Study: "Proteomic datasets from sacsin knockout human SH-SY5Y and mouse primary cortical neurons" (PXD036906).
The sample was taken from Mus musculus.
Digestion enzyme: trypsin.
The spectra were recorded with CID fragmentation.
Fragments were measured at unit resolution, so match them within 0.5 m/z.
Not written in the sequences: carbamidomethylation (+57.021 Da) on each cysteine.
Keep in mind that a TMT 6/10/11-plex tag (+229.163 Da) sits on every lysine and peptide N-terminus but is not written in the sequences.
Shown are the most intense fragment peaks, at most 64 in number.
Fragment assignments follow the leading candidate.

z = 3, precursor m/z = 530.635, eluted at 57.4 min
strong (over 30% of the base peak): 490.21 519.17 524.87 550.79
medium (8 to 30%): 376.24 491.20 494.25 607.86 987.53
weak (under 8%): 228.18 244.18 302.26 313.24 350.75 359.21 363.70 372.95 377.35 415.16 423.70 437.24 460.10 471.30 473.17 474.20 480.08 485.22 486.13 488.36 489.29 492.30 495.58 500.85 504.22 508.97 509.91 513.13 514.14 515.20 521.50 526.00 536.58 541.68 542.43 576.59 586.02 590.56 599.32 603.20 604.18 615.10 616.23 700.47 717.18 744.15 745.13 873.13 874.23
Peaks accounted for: y1 at 376.24; y2 at 490.21; y3 at 603.20; y3 2+ at 302.26; y4 at 717.18; y5 2+ at 423.70; b3 at 514.14; b4 at 615.10; b5 at 744.15; b6 at 873.13; b6 2+ at 437.24; b7 at 987.53; b7 2+ at 494.25; b8 2+ at 550.79; b9 2+ at 607.86; y2-NH3 at 473.17; b8-H2O 2+ at 541.68; precursor-H2O 3+ at 524.87; y1 isotope at 377.35; y2-NH3 isotope at 474.20; y2 isotope at 491.20; b3 isotope at 515.20; y3 isotope at 604.18; b4 isotope at 616.23; b5 isotope at 745.13; b6 isotope at 874.23
Match: NGITEENLNK (99%)
Elemental formula: C62[13C]8H118N16[15N]2O23 | Calculated monoisotopic mass: 1588.8826 Da | Intensity explained: 77% | Backbone bonds with an ion: 7 of 9 | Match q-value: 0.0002 | Species: Mus musculus | Order not fixed by the main ion series: N1-I3